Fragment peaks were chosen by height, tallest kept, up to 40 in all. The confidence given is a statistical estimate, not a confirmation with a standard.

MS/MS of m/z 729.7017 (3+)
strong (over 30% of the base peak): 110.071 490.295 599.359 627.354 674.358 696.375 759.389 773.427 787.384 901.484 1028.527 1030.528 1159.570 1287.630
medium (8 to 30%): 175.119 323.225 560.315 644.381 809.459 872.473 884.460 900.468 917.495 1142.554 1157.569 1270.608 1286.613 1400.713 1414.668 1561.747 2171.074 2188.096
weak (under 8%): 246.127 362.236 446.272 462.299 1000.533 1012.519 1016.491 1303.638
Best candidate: (+304.21)-GQHC(+57.02)LQEEQVNNATVR (very high)
Modifications: a TMTpro tag on the N-terminus and carbamidomethylation on C4 | Calculated mass: 2186.0823 Da | Mass error: +0.4 ppm | Share of listed intensity explained: 85% | Backbone bonds with an ion: 13 of 15 | Protein: FYVE and coiled-coil domain-containing protein 1 (Fyco1, D3Z9D2) | Protein's organism: Rattus norvegicus | Precursor neutral mass: 2186.083 Da
Fragment matches: 110.071 (Imm-H) | 175.119 (y1) | 362.236 (b1) | 446.272 (y4) | 462.299 (a2) | 490.295 (b2) | 560.315 (y5) | 599.359 (a3) | 627.354 (b3) | 674.358 (y6) | 759.389 (a4) | 773.427 (y7) | 787.384 (b4) | 872.473 (a5) | 884.460 (y8-NH3) | 900.468 (b5) | 901.484 (y8) | 1000.533 (a6) | 1012.519 (y9-H2O) | 1028.527 (b6) | 1030.528 (y9) | 1142.554 (y10-NH3) | 1157.569 (b7) | 1159.570 (y10) | 1270.608 (y11-NH3) | 1286.613 (b8) | 1287.630 (y11) | 1400.713 (y12) | 1414.668 (b9)

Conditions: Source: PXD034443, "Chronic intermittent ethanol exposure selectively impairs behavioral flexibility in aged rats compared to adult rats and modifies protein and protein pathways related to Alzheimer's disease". The sample was taken from Rattus norvegicus. Sample conditions: material: hippocampus; time: young adult (8 weeks old at start); tmt mix: ethanol gavage and water gavage rats; fraction: 11. Enzymatic digestion was performed using trypsin. MS instrument: Q Exactive HF.